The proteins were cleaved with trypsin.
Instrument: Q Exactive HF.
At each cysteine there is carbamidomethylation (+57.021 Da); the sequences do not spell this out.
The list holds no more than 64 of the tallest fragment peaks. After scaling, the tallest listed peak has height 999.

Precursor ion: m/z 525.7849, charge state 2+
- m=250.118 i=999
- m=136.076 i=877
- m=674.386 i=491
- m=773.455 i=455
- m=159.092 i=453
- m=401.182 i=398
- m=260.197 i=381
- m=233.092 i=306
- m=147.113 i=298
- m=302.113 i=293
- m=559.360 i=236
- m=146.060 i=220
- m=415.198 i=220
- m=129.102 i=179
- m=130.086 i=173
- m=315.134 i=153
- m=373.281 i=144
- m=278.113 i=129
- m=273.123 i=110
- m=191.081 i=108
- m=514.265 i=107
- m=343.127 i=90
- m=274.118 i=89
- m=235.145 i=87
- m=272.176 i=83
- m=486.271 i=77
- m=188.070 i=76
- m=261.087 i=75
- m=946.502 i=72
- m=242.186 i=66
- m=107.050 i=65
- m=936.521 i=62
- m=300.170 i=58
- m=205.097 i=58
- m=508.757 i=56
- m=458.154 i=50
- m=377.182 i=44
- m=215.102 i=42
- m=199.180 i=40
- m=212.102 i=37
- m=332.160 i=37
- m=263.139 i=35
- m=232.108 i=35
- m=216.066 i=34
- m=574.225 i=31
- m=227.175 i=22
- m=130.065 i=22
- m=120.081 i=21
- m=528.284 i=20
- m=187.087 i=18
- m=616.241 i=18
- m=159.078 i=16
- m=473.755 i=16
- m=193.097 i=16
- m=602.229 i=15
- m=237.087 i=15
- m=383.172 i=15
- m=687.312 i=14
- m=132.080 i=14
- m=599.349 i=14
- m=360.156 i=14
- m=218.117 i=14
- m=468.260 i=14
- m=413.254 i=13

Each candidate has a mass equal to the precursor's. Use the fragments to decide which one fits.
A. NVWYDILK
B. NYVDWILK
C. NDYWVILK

B, which is NYVDWILK. Matching b and y ions: 4 for A, 9 for B and 4 for C.

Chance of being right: 99%
Peak assignments: y1-H2O (129.102), y1-NH3 (130.086), immonium Y (136.076), y1 (147.113), immonium W (159.092), internal IL-CO (199.180), internal VD (215.102), internal IL (227.175), internal YV-CO (235.145), y2-H2O (242.186), a2 (250.118), y2 (260.197), b2-NH3 (261.087), internal YV (263.139), internal WI-CO (272.176), internal DW-CO (274.118), b2 (278.113), internal WI (300.170), internal DW (302.113), b3-NH3 (360.156), y3 (373.281), b3 (377.182), internal VDW (401.182), internal WIL (413.254), internal DWI (415.198), internal VDWI (514.265), internal DWIL (528.284), y4 (559.360), y5 (674.386), y6 (773.455), y7 (936.521)